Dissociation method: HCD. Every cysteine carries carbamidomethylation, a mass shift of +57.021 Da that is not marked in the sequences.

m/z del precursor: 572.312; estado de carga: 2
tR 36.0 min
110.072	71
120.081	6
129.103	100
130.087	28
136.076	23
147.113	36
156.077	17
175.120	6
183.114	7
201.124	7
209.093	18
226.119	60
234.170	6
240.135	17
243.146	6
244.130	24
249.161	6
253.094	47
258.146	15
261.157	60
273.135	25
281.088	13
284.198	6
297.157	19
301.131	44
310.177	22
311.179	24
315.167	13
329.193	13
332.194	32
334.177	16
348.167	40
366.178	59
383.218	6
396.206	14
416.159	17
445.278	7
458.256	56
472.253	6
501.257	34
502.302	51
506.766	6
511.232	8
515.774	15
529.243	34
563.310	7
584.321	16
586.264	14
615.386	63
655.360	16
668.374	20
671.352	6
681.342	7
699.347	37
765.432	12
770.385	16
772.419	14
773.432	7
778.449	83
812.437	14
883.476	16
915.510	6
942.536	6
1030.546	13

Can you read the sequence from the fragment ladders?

For the precursor at m/z 572.312 in charge state 2+, the neutral mass is 1142.609 Da.

The y series is read from the C-terminus and starts from water plus a proton (19.018):
y1 147.113: +128.095 = K
y2 261.157: +114.044 = N
y3 332.194: +71.037 = A
y4 445.278: +113.084 = L/I
y5 502.302: +57.024 = G
y6 615.386: +113.084 = L/I
y7 778.449: +163.063 = Y
y8 915.510: +137.061 = H
y9 1030.546: +115.036 = D
Last y ion to whole peptide (MH+): 113.07 = L/I

The b-ion series, read from the N-terminus, with a start of 1.007 (one proton):
b? 366.178: +365.171 = unidentified residues
b? 529.243: +163.065 = Y
b? 699.347: +170.104 = a gap that may be A + V, or G + L/I (this step gives no order)
b? 812.437: +113.090 = L/I
b? 883.476: +71.039 = A
What is left from the last b ion to MH+ less water: 242.13 = a gap that may be E + L/I, or K + N (this step gives no order)

The peptide comes out as IDHYLGLANK, calculated mass 1142.608 Da. Note that the steps do not separate L from I.

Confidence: 99%
Peaks accounted for: 110.072 (Imm-H) | 129.103 (y(1)-H2O+) | 130.087 (y(1)-NH3+) | 136.076 (Imm-Y) | 147.113 (y(1)+) | 201.124 (a(2)+) | 243.146 (y(2)-H2O+) | 244.130 (y(2)-NH3+) | 253.094 (internal DH) | 261.157 (y(2)+) | 273.135 (internal HY-CO) | 284.198 (internal LGL) | 301.131 (internal HY) | 315.167 (y(3)-NH3+) | 332.194 (y(3)+) | 334.177 (internal YLG) | 348.167 (b(3)-H2O+) | 366.178 (b(3)+) | 416.159 (internal DHY) | 445.278 (y(4)+) | 458.256 (y(8)++) | 502.302 (y(5)+) | 506.766 (y(9)-H2O++) | 511.232 (b(4)-H2O+) | 515.774 (y(9)++) | 529.243 (b(4)+) | 563.310 (p-H2O++) | 615.386 (y(6)+) | 671.352 (a(6)+) | 681.342 (b(6)-H2O+) | 699.347 (b(6)+) | 778.449 (y(7)+) | 812.437 (b(7)+) | 883.476 (b(8)+) | 915.510 (y(8)+) | 1030.546 (y(9)+)